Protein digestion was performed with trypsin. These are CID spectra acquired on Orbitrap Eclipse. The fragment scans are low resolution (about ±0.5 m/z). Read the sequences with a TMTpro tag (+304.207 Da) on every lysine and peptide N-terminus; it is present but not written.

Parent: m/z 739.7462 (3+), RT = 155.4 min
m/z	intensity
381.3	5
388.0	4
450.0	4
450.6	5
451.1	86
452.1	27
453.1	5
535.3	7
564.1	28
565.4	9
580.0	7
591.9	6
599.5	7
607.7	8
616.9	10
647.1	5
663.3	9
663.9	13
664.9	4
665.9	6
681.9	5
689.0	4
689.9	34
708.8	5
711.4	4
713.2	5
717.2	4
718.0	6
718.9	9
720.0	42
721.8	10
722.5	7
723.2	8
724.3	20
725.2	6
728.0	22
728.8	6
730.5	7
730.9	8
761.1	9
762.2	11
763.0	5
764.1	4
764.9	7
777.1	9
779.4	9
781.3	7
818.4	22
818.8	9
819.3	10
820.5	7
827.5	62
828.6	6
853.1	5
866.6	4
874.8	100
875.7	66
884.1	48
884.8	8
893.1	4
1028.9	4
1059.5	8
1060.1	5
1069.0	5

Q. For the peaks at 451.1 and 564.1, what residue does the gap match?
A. The residue matching the gap of 113.0 is leucine or isoleucine (L/I), residue mass 113.1.

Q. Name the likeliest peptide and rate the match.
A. {"QYETLEEQLNTLK": "99%"}

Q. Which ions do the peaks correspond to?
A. y1 (451.1), y1 M+1 (452.1), y2 (564.1), b8^2 (663.3), b9^2 (720.0), y4-17 (762.2), b10^2 (777.1), y4 (779.4), b11-18^2 (818.4), b11^2 (827.5), b12-18^2 (874.8), b12^2 (884.1)

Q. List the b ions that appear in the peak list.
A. b8, b9, b10, b11 and b12.

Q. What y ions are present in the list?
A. y1, y2 and y4.

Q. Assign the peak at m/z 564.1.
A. Peak m/z 564.1 -> y2: the last 2 residues (LK), charge 1+.

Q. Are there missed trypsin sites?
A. There are none.